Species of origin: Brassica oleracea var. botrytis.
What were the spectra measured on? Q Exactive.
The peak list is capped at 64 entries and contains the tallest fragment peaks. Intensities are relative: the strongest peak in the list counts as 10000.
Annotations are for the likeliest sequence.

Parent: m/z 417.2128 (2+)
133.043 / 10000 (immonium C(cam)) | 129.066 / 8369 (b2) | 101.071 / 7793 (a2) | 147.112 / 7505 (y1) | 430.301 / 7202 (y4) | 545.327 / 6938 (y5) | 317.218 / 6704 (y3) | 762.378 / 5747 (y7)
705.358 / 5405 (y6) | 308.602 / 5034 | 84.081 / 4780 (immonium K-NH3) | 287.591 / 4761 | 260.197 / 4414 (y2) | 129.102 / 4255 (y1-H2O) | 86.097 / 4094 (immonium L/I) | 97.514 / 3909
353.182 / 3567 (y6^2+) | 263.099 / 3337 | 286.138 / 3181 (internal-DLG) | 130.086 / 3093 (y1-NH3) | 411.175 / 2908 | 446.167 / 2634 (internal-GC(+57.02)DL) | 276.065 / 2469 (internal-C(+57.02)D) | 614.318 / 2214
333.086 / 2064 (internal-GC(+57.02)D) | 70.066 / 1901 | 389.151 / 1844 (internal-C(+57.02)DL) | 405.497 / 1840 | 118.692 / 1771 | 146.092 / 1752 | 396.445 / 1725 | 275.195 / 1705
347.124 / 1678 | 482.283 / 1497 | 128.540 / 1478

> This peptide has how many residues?
The peptide has 8 residues.

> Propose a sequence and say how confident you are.
1. AGC(+57.02)DLGLK	high

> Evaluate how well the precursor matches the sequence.
With a calculated m/z of 417.2129, the error comes to -0.3 ppm.

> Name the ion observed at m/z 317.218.
The ion y3 accounts for m/z 317.218: the last 3 residues (GLK), charge 1+.